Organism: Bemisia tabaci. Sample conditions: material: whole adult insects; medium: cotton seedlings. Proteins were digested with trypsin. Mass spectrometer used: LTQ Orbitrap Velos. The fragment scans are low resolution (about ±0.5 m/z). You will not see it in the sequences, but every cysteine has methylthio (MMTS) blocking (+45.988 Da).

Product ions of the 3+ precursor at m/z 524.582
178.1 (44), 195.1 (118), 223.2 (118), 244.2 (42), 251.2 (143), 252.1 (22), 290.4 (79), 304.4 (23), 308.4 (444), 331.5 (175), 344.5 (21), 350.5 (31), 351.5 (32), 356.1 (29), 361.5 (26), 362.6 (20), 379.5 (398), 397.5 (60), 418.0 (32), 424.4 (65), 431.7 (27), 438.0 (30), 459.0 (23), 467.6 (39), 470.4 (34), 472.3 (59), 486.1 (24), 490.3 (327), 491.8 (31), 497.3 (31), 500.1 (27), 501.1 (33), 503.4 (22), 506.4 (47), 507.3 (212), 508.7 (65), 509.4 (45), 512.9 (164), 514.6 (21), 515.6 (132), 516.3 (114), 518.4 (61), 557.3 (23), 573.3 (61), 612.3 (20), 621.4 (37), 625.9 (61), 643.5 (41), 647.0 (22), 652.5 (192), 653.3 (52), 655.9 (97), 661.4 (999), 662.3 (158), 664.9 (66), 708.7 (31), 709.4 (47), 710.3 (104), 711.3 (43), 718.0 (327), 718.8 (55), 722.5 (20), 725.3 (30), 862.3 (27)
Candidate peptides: {"HIASDNSHHNQSPK": 0.99}
Calculated monoisotopic mass: 1570.7237 Da | Bond coverage: 6 of 13 | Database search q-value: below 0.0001 | From protein: Serum response factor-binding protein 1 (BEMITA_LOCUS1330, A0A9P0A0K4) | Location: 167-180 | Taxon: Bemisia tabaci | Measured neutral mass: 1570.724 Da | Order not fixed by the main ion series: S4-S7, H9-S12, P13-K14
Annotation:
  244.2 y2
  710.3 y6
  625.9 y11++
  661.4 y12++
  718.0 y13++
  251.2 b2
  725.3 b7
  862.3 b8
  652.5 y12-H2O++
  655.9 b12-H2O++
  223.2 a2
  711.3 y6 isotope